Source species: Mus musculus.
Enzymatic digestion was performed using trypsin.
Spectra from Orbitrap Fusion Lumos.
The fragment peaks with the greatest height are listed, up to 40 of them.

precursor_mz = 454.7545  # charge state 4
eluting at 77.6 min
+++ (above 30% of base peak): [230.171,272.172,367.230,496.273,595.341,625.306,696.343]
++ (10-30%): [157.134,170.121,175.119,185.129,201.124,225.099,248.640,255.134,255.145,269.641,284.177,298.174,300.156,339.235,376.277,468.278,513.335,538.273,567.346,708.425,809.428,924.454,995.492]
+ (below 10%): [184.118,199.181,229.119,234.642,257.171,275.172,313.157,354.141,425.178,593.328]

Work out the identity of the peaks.
175.12: y1 +R
272.17: y2 +P
538.27: y4 +HE
269.64: y4^2
625.31: y5 +S
313.16: y5^2
696.34: y6 +A
809.43: y7 +I
924.45: y8 +D
995.49: y9 +A
367.23: b1 +[TMT6plex]-H
184.12: b1^2
496.27: b2 +E
248.64: b2^2
595.34: b3 +V
298.17: b3^2
708.43: b4 +I
255.15: y2-17
339.24: a1
468.28: a2
567.35: a3
157.13: internal-LA-28
185.13: internal-LA
201.12: internal-EV-28
225.10: internal-SH
229.12: internal-EV
300.16: internal-LAD
354.14: internal-SHE
425.18: internal-ASHE
230.17: tag ion

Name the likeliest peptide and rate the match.
[TMT6plex]-HEVILADIASHEPR
Conf.: very high

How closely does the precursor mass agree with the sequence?
m/z calculated: 454.7533. Resulting error: +2.6 ppm.

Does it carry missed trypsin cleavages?
Count: 0.

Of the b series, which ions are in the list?
b1, b2, b3 and b4.